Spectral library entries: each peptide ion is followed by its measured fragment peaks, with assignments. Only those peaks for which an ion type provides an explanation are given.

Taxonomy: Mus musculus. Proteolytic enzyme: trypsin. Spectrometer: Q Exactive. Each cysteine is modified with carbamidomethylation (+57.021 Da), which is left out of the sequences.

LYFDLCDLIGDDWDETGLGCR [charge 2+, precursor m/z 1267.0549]
1380.537 / 100 <y12>
249.159 / 55 <a2>
136.076 / 51 <imm Y>
389.147 / 40 <internal-DLC>
792.364 / 38 <y7>
1093.457 / 35 <y9>
120.080 / 35 <imm F>
277.153 / 33 <b2>
426.164 / 32 <internal-YFD>
1493.596 / 32 <y13>
392.170 / 31 <y3>
1208.484 / 18 <y10>
502.226 / 16 <internal-LCDL>
539.248 / 15 <b4>
276.063 / 14 <internal-CD>
663.325 / 12 <y6>
562.272 / 12 <y5>
505.256 / 11 <y4>
175.118 / 11 <y1>
Match probability: 99%